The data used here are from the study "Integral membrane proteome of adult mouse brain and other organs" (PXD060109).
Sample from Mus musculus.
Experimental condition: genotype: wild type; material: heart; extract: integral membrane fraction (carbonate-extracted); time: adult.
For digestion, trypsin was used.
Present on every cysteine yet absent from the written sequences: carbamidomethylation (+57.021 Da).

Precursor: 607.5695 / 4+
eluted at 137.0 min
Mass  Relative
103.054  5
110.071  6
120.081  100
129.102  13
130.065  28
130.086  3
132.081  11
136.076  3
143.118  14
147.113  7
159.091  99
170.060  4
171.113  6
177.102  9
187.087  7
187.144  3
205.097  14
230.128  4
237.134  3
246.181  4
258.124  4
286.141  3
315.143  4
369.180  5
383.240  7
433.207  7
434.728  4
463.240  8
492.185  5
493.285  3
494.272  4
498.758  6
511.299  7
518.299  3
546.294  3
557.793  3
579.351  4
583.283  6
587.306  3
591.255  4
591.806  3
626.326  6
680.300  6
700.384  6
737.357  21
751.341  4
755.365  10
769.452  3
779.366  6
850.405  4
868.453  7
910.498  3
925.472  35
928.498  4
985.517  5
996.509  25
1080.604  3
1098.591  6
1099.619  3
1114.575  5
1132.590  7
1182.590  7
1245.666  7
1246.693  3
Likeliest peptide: FGLDLKLEDTLWAGLT[Formyl]DQHVK (confidence 0.90)
Mods: formylation on T16
Formula: C111H171N27O34
Theoretical neutral mass: 2426.2482 Da
Intensity explained: 79%
Bond coverage: 14 of 20
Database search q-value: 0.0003
Protein's organism: Mus musculus
Residues whose order the peaks leave open: F1-G2, L3-D4, K6-T10
Assignments:
y1	147.11
y2	246.18
y3	383.24
y4	511.30
y5	626.33
y6	755.37
y7	868.45
y7^2+	434.73
y8	925.47
y8^2+	463.24
y9	996.51
y9^2+	498.76
y10	1182.59
b2	205.10
b4	433.21
b5	546.29
b10	1132.59
b11	1245.67
y1-H2O	129.10
y1-NH3	130.09
y4-H2O	493.29
y4-NH3	494.27
y6-H2O	737.36
y6-H2O^2+	369.18
y10-NH3^2+	583.28
b2-H2O	187.09
b10-H2O	1114.58
b10-H2O^2+	557.79
a2	177.10
a5	518.30
int. GL-CO	143.12
int. GL	171.11
int. WA-CO	230.13
int. HV	237.13
int. WA	258.12
int. GLD	286.14
int. WAG	315.14
imm. H	110.07
imm. F	120.08
imm. W	159.09